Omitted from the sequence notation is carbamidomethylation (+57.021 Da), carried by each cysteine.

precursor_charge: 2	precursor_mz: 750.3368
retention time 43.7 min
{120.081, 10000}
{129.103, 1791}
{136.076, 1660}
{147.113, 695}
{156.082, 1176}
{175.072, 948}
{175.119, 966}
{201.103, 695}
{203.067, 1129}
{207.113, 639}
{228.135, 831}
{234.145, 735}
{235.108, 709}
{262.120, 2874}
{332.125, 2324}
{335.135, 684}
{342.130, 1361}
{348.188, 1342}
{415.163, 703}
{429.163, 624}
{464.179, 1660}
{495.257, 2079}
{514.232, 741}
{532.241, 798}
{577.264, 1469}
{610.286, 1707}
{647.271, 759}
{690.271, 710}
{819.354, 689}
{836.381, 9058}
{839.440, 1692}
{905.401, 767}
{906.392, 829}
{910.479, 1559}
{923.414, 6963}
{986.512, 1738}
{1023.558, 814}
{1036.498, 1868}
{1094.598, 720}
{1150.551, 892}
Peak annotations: Imm-F (120.081), y_1-H2O+ (129.103), y_1+ (147.113), a_2+ (175.072), b_2+ (203.067), internal SF-CO (207.113), internal NL (228.135), y_2+ (234.145), internal SF (235.108), internal FN (262.120), b_3-H2O+ (332.125), internal PED (342.130), y_3+ (348.188), internal SPED (429.163), b_4+ (464.179), y_4+ (495.257), b_5+ (577.264), y_5+ (610.286), b_6-NH3+ (647.271), internal PEDFNS (690.271), y_7-NH3+ (819.354), y_7+ (836.381), y_8-H2O+ (905.401), y_8-NH3+ (906.392), y_8+ (923.414), y_9+ (1036.498), y_10+ (1150.551)
Match: DSFNLSPEDFNSK, 0.99
Calculated mass: 1498.6576 Da
Precursor mass error: +1.0 ppm
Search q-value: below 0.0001

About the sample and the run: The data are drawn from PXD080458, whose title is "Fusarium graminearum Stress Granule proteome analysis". Species: Fusarium graminearum. The sample: extract: stress granule-enriched fraction. Cleaved with trypsin. MS/MS acquired on Q Exactive.